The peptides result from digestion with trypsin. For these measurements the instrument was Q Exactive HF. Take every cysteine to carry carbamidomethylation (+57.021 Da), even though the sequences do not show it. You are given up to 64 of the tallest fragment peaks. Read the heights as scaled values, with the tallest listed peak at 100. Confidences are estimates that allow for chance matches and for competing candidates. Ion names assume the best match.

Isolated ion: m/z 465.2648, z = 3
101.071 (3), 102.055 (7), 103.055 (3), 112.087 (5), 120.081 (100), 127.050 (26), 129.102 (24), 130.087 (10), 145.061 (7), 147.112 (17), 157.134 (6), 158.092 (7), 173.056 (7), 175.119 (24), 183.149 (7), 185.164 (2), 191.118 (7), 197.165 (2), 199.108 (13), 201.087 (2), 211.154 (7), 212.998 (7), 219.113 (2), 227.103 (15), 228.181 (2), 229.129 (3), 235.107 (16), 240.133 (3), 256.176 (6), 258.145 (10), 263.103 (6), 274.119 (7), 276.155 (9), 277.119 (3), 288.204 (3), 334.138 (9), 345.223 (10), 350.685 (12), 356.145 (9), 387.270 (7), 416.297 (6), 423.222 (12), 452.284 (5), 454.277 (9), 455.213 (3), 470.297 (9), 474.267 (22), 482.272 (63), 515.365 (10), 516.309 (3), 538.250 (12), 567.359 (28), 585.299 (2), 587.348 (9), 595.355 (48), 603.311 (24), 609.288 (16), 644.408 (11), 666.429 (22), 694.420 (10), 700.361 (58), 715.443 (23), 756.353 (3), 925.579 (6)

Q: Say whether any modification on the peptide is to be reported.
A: Negative.

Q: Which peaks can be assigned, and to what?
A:
175.12	y1+
345.22	y3+
474.27	y4+
603.31	y5+
700.36	y6+
350.69	y6++
256.18	b2+
482.27	b4+
595.36	b5+
694.42	b6+
158.09	y1-NH3+
229.13	y2-NH3+
585.30	y5-H2O+
120.08	b2-NH3++
228.18	a2+
454.28	a4+
567.36	a5+
666.43	a6+
199.11	int(PE-CO)
227.10	int(PE)
356.15	int(PEE)
455.21	int(VPEE)
102.06	Imm-E
112.09	Imm-R-NH3

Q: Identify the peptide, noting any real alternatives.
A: RVPELVPEEVAR (confident, 99%)

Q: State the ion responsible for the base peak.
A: m/z 120.081 represents b2-NH3++, namely the first 2 residues (RV), charge 2+ after loss of ammonia.

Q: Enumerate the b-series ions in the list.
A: b2, b4, b5 and b6.

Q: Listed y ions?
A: y1, y3, y4, y5 and y6.

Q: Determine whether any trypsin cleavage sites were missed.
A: The enzyme failed to cut after R1, giving a count of 1.